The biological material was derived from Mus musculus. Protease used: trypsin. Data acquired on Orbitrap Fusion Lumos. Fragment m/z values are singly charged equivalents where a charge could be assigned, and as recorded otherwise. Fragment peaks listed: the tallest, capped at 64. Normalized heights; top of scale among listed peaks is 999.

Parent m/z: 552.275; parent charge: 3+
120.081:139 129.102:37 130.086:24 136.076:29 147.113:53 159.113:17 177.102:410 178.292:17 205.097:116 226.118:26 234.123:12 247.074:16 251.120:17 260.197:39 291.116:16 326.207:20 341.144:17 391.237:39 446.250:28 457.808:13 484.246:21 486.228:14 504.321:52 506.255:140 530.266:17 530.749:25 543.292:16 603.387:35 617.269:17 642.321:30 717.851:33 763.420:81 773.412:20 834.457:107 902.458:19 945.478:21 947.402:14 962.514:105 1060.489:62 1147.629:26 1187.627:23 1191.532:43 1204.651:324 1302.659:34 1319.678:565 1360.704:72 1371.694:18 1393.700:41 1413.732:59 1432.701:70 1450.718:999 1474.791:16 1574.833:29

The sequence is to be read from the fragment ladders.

Precursor m/z 552.275, charge 3+, neutral mass 1653.803 Da.

Reading from the C-terminal end, the y series starts at water plus a proton (19.018):
y1 147.113: +128.095 = K
y2 260.197: +113.084 = L/I
y3 391.237: +131.040 = M
y4 504.321: +113.084 = L/I
y5 603.387: +99.066 = V
y6 763.420: +160.033 = C(+57.02)
y7 834.457: +71.037 = A
y8 962.514: +128.057 = Q
y9 1147.629: +185.115 = K(+57.02)
y10 1204.651: +57.022 = G
y11 1319.678: +115.027 = D
y12 1450.718: +131.040 = M
Between the last y ion and the whole peptide (MH+): 204.09 = a gap that fits F + G (order open)

Reading, N- to C-terminus: [gap 204.09]MDGK[Carbamidomethyl]QAC[Carbamidomethyl]VLMLK (unresolved stretches are given as masses). Read L as L or I.

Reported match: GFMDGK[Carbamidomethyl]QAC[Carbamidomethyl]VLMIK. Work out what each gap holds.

Gap 204.09 -> GF (204.090)
Its calculated mass is 1653.804 Da, and the precursor gives 1653.803.

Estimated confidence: probable
Labelled peaks:
immonium F	120.081
y1-H2O	129.102
y1-NH3	130.086
y1	147.113
a2	177.102
b2	205.097
int. MD	247.074
y2	260.197
y3	391.237
y12+++	484.246
int. DGK[Carbamidomethyl]Q	486.228
y4	504.321
y5	603.387
y6	763.420
y7	834.457
y8	962.514
y9	1147.629
y10-NH3	1187.627
y10	1204.651
y11-NH3	1302.659
y11	1319.678
y12-H2O	1432.701
y12	1450.718